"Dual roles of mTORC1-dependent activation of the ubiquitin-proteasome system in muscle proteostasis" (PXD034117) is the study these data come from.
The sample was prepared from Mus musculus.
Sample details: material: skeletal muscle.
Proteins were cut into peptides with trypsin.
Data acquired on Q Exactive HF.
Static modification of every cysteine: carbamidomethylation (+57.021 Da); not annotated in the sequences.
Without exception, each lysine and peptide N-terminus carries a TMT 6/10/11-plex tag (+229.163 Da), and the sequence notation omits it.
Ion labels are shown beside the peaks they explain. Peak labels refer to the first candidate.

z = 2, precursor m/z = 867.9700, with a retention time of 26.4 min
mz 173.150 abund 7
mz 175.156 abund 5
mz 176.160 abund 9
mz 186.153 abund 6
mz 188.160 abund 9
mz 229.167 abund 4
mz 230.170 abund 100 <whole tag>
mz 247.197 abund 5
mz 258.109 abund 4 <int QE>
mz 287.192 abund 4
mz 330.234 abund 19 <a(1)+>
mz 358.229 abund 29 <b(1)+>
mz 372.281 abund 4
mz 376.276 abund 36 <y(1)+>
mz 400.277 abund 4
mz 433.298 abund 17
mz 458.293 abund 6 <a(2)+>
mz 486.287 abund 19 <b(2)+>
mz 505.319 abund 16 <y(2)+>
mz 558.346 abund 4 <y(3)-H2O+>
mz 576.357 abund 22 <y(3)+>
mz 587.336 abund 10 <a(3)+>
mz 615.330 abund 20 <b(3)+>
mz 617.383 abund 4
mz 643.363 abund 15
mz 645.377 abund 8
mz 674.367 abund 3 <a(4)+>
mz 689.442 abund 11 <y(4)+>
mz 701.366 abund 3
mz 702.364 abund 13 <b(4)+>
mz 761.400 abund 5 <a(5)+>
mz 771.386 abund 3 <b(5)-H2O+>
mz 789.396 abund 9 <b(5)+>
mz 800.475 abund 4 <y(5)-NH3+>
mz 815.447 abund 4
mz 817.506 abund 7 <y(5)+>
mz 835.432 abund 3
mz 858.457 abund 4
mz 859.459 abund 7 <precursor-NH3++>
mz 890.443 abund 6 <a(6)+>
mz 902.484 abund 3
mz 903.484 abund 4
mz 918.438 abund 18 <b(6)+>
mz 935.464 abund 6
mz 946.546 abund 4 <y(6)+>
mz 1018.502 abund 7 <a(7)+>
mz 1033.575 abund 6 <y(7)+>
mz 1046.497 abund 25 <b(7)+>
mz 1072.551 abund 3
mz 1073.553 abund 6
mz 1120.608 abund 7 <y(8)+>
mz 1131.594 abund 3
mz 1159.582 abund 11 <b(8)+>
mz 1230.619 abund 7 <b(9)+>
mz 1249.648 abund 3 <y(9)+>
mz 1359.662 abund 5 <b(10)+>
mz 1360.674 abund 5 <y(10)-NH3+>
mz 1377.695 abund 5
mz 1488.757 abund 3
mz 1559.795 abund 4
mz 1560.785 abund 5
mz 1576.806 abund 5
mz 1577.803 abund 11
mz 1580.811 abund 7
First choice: QQESSEQLAEK
Certainty: confident
Other contenders: none found
Modified residues: only the fixed ones; Calculated mass: 1733.9201 Da; Explained intensity: 71%; Source protein: Supervillin (Svil, Q8K4L3); Protein's organism: Mus musculus; Measured neutral mass: 1733.925 Da; Residues the ladder does not order: none